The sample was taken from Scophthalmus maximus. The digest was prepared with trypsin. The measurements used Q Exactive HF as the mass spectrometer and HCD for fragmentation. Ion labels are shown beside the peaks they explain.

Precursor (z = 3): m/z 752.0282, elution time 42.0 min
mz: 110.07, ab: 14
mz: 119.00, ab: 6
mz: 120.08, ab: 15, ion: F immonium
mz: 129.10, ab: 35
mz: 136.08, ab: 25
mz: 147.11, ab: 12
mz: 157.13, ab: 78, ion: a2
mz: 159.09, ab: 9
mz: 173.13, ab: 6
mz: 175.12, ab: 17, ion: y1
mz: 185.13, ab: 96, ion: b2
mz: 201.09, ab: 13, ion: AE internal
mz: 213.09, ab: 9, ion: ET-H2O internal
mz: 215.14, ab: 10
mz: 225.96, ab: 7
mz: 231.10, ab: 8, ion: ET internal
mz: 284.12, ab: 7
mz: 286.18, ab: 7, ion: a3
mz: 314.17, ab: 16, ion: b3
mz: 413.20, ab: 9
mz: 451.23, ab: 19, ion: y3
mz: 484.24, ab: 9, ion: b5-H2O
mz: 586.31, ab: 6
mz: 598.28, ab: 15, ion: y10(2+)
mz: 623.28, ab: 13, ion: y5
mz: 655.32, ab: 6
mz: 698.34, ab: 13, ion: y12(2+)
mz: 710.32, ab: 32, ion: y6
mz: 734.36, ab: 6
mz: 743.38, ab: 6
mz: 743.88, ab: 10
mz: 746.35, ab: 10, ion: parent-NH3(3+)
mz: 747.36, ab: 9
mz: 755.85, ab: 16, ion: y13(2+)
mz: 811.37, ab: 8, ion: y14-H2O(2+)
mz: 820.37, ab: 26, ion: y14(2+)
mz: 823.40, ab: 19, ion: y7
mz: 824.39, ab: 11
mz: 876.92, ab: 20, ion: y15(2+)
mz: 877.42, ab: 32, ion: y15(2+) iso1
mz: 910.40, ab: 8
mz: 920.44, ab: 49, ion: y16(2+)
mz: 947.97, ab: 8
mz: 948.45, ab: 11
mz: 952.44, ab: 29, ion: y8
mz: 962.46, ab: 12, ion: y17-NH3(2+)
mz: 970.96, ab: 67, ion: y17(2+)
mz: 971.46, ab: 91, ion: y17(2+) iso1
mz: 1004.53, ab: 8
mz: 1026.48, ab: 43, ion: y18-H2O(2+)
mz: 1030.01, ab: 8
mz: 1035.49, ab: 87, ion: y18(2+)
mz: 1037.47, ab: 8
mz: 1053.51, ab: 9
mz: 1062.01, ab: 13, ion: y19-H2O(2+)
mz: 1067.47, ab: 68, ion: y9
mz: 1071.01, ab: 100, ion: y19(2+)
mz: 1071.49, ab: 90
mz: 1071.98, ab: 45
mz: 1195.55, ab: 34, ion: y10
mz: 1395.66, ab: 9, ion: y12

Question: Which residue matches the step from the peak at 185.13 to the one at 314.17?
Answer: Here the gap is 129.04, a match for glutamate (E) with its residue mass of 129.04.

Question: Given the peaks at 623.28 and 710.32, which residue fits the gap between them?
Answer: Observed 87.04, residue mass 87.03, matched to serine (S).

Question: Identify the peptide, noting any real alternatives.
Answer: IAETSIEDSIKN[+0.9840]ELSGDFER (confidence 99%)